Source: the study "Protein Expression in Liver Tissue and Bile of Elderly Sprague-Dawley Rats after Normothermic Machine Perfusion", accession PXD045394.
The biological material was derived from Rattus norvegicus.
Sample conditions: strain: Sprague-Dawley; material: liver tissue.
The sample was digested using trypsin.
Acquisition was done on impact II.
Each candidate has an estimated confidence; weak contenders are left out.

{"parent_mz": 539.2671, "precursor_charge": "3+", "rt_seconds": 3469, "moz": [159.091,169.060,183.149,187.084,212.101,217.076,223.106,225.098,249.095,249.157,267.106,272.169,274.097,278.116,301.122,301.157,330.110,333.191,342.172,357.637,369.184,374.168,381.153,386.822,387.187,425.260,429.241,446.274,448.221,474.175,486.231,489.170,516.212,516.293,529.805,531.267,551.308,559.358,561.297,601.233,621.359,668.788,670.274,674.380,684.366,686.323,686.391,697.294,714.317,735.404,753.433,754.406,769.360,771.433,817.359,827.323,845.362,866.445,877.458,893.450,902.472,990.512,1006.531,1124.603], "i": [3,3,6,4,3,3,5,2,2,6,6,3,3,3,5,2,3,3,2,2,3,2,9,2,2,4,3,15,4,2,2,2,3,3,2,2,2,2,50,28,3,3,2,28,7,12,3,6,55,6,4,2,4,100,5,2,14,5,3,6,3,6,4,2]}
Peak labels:
- b2-H2O, 249.095
- b2, 267.106
- b5²⁺, 301.122
- b3, 381.153
- internal LN[Deamidated]GT, 387.187
- y4-NH3, 429.241
- y4, 446.274
- y5, 561.297
- b5, 601.233
- y6, 674.380
- a6, 686.323
- b6-NH3, 697.294
- b6, 714.317
- y7-NH3, 754.406
- y7, 771.433
- a7, 817.359
- b7, 845.362
- y8, 902.472
Candidate: HENYGLMPLN[Deamidated]GTLR, 0.99
Elemental formula: C70H110N20O22S; Calculated mass: 1614.7824 Da; Intensity explained: 69%; Bond coverage: 8 of 13; Source protein: Flavin-containing monooxygenase 3 (Fmo3, Q9EQ76); Taxon: Rattus norvegicus; Precursor neutral mass: 1614.779 Da; Order not fixed by the main ion series: H1-E2, Y4-G5, G11-R14